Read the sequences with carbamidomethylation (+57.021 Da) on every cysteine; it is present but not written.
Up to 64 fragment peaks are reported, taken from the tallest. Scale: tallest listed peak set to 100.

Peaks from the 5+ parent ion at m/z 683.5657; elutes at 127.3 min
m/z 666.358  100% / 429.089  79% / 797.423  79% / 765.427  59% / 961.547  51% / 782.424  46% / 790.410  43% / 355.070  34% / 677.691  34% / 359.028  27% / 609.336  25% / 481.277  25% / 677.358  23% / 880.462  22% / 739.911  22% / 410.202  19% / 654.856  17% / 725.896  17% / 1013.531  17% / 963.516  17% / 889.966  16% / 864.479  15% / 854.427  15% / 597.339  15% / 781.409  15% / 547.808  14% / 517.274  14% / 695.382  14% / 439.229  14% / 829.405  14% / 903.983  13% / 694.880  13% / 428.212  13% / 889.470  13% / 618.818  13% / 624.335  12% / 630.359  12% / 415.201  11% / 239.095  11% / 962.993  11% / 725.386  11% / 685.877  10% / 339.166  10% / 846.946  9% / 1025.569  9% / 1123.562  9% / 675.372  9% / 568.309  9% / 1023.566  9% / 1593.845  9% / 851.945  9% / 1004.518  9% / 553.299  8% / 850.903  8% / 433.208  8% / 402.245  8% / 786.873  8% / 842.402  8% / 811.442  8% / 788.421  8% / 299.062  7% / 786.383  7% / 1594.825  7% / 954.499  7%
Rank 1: KRPIHLSFDVDGLDPSFTPATGTPVVGGLTYR
Certainty: 90%
Also possible: none
Modifications: none; Chemical formula: C155H241N41O46; Calculated mass: 3412.7779 Da; Error: +4.1 ppm; Share of listed intensity explained: 48%; Protein match: Arginase-1 (ARG1, P05089); Location: 224-255; Species: Homo sapiens; Measured neutral mass: 3412.792 Da; Residues whose order the peaks leave open: K1-D9, G12-L13, P15-S16, P19-T23, P24-V25, G28-L29, T30-R32
Interpreted peaks:
m/z 666.358  100% y6 / 429.089  79% ? / 797.423  79% b14++ / 765.427  59% y7 / 961.547  51% y9 / 782.424  46% ? / 790.410  43% ? / 355.070  34% ? / 677.691  34% ? / 359.028  27% ? / 609.336  25% y5 / 481.277  25% y9++ / 677.358  23% ? / 880.462  22% b16-H2O++ / 739.911  22% b13++ / 410.202  19% ? / 654.856  17% b11++ / 725.896  17% ? / 1013.531  17% b18++ / 963.516  17% ? / 889.966  16% b16++ isotope / 864.479  15% ? / 854.427  15% ? / 597.339  15% b10++ / 781.409  15% ? / 547.808  14% b9++ / 517.274  14% ? / 695.382  14% y14++ isotope / 439.229  14% y3 / 829.405  14% ? / 903.983  13% ? / 694.880  13% y14++ / 428.212  13% PATGT internal / 889.470  13% b16++ / 618.818  13% ? / 624.335  12% ? / 630.359  12% ? / 415.201  11% ? / 239.095  11% ? / 962.993  11% b17++ / 725.386  11% ? / 685.877  10% y14-H2O++ / 339.166  10% ? / 846.946  9% ? / 1025.569  9% ? / 1123.562  9% ? / 675.372  9% ? / 568.309  9% ? / 1023.566  9% ? / 1593.845  9% b14 / 851.945  9% ? / 1004.518  9% b18-H2O++ / 553.299  8% ? / 850.903  8% ? / 433.208  8% PSFT internal / 402.245  8% ? / 786.873  8% ? / 842.402  8% ? / 811.442  8% ? / 788.421  8% b14-H2O++ / 299.062  7% ? / 786.383  7% ? / 1594.825  7% ? / 954.499  7% ?

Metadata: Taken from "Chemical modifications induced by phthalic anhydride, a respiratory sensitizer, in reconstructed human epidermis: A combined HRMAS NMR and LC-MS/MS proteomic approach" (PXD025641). The specimen is from Homo sapiens. The sample: material: reconstructed human epidermis. Digest: trypsin. Source instrument: Q Exactive HF.